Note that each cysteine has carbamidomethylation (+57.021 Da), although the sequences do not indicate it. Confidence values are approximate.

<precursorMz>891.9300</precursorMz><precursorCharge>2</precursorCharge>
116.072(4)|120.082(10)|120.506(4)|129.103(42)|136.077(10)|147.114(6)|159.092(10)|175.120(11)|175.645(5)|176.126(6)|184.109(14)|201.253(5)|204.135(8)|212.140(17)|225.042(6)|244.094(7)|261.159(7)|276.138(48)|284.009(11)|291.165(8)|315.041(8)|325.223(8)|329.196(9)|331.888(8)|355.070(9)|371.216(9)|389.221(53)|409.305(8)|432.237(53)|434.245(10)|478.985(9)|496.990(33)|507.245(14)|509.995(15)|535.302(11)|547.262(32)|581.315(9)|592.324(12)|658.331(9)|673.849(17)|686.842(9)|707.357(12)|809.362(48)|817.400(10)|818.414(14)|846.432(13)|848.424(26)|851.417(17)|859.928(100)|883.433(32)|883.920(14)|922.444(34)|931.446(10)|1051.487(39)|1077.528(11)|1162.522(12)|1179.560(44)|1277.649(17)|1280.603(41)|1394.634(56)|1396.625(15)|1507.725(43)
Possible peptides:
1) M(+15.99)KLNTQEIFDDWAR | 99%
PTMs: oxidation on M1; Mass error: +2.7 ppm; Explained intensity: 58%; Taxon: Homo sapiens; Measured neutral mass: 1781.845 Da
Peak labels:
* 120.082 = F immonium
* 159.092 = W immonium
* 175.120 = y1
* 212.140 = b2-CH4SO
* 261.159 = internal-IF
* 276.138 = b2
* 325.223 = b3-CH4SO
* 371.216 = b3-H2O
* 389.221 = b3
* 432.237 = y3
* 547.262 = y4
* 809.362 = y6
* 818.414 = y13 2+
* 859.928 = prec-CH4SO 2+
* 922.444 = y7
* 1051.487 = y8
* 1162.522 = y9-NH3
* 1179.560 = y9
* 1280.603 = y10
* 1394.634 = y11
* 1507.725 = y12

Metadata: The sample under study is from Homo sapiens. Cleaved with trypsin. Fragmentation: HCD.